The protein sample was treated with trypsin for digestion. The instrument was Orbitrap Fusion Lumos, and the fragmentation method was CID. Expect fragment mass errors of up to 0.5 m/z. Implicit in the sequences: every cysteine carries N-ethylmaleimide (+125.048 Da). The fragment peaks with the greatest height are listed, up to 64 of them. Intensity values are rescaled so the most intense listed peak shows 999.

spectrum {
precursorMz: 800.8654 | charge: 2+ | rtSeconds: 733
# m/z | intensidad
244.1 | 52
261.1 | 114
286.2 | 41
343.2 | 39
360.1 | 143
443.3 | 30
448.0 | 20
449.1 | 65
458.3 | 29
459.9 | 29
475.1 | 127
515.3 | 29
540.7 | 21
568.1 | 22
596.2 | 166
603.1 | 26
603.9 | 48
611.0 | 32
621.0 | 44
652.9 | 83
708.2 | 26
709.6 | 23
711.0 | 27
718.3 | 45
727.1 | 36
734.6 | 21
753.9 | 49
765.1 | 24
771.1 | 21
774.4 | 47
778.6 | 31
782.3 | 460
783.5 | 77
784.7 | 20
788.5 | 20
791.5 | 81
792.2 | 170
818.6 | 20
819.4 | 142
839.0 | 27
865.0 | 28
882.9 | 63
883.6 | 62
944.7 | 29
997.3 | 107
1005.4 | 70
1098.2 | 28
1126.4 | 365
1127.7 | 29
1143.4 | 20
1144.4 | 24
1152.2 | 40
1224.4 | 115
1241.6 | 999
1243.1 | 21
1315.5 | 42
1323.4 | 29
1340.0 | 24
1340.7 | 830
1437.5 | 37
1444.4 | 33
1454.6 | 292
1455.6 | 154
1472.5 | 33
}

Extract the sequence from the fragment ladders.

From precursor m/z 800.8654 and charge 2+, the neutral mass comes to 1599.716 Da.

With water plus a proton (19.018) as the starting point, the y ladder from the C-terminus reads:
y2 261.1: +242.1 = possibly E + L/I, or K/Q + N
y3 360.1: +99.0 = V
y4 475.1: +115.0 = D
y6 718.3: +243.2 = possibly D + K/Q, or E + N, or G + W, or R + S
y7 819.4: +101.1 = T
y? 1005.4: +186.0 = possibly W, or A + D, or E + G, or S + V
y? 1315.5: +310.1 = possibly F + Y, or M(+15.99) + Y
y? 1444.4: +128.9 = E
Difference between MH+ and the last y ion: 156.3 = R

The b series is read from the N-terminus and starts from a proton (1.007):
b2 286.2: +285.2 = possibly C(+125.05) + G, or E + R, or V + W
b3 449.1: +162.9 = Y
b4 596.2: +147.1 = F
b5 652.9: +56.7 = G
b6 782.3: +129.4 = E
b8 997.3: +215.0 = possibly K/Q + S, or N + T
b9 1126.4: +129.1 = E
b10 1241.6: +115.2 = D
b11 1340.7: +99.1 = V
b12 1454.6: +113.9 = N
Gap between the last b ion and the whole peptide (MH+, less water): 128.1 = K/Q

From b 997.3, y 718.3 and the neutral mass: 113.9 = N

The peptide assignment is REYFGETNEDVNK, for which the calculated mass is 1599.717 Da. The masses do not tell K from Q, so that choice is not read from the ladders.

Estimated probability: 0.99
Peak labels:
y2: 261.1
y3: 360.1
y4: 475.1
y6: 718.3
y7: 819.4
y9: 1005.4
y11: 1315.5
y12: 1444.4
b2: 286.2
b3: 449.1
b4: 596.2
b5: 652.9
b6: 782.3
b8: 997.3
b9: 1126.4
b10: 1241.6
b11: 1340.7
b12: 1454.6
y2-17: 244.1
y3-17: 343.2
y4-17: 458.3
b10-17: 1224.4
b11-17: 1323.4
b12-17: 1437.5
p-18^2+: 791.5
b6 M+1: 783.5
b12 M+1: 1455.6